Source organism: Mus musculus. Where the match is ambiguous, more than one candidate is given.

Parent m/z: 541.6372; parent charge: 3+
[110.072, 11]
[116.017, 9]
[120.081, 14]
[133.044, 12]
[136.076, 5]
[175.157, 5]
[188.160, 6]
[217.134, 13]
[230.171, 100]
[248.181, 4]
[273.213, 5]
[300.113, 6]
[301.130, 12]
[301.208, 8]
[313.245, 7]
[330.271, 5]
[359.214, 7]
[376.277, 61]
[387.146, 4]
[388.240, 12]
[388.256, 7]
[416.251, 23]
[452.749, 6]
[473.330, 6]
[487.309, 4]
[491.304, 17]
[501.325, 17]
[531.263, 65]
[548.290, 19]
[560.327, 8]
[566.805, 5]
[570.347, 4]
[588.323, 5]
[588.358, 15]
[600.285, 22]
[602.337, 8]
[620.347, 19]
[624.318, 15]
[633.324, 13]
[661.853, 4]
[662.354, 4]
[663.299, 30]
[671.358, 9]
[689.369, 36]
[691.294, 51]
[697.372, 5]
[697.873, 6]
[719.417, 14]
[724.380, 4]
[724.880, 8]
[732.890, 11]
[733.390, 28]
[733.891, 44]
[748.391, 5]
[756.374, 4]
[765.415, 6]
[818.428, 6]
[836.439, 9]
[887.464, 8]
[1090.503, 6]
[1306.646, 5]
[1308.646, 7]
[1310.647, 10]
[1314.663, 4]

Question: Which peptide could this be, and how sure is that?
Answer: {"(tmt)-ADDK(tmt)N(deam)EN(deam)K(tmt)": "85%", "something unlisted": "15%"}

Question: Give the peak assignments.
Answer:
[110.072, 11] n/a
[116.017, 9] n/a
[120.081, 14] n/a
[133.044, 12] n/a
[136.076, 5] n/a
[175.157, 5] n/a
[188.160, 6] n/a
[217.134, 13] n/a
[230.171, 100] whole tag
[248.181, 4] n/a
[273.213, 5] a1
[300.113, 6] n/a
[301.130, 12] n/a
[301.208, 8] b1
[313.245, 7] n/a
[330.271, 5] n/a
[359.214, 7] n/a
[376.277, 61] y1
[387.146, 4] n/a
[388.240, 12] a2
[388.256, 7] n/a
[416.251, 23] n/a
[452.749, 6] n/a
[473.330, 6] n/a
[487.309, 4] n/a
[491.304, 17] y2
[501.325, 17] n/a
[531.263, 65] b3
[548.290, 19] n/a
[560.327, 8] n/a
[566.805, 5] b6^2
[570.347, 4] n/a
[588.323, 5] internal DDK(tmt)
[588.358, 15] n/a
[600.285, 22] n/a
[602.337, 8] y3-H2O
[620.347, 19] y3
[624.318, 15] b7^2
[633.324, 13] n/a
[661.853, 4] y7^2
[662.354, 4] y7^2 13C
[663.299, 30] n/a
[671.358, 9] n/a
[689.369, 36] n/a
[691.294, 51] n/a
[697.372, 5] n/a
[697.873, 6] n/a
[719.417, 14] n/a
[724.380, 4] n/a
[724.880, 8] n/a
[732.890, 11] n/a
[733.390, 28] n/a
[733.891, 44] n/a
[748.391, 5] n/a
[756.374, 4] n/a
[765.415, 6] n/a
[818.428, 6] n/a
[836.439, 9] n/a
[887.464, 8] n/a
[1090.503, 6] n/a
[1306.646, 5] n/a
[1308.646, 7] n/a
[1310.647, 10] n/a
[1314.663, 4] n/a

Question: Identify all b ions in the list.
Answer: b1, b3, b6 and b7.

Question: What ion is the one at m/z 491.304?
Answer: Peak m/z 491.304 -> y2: the last 2 residues (NK), charge 1+.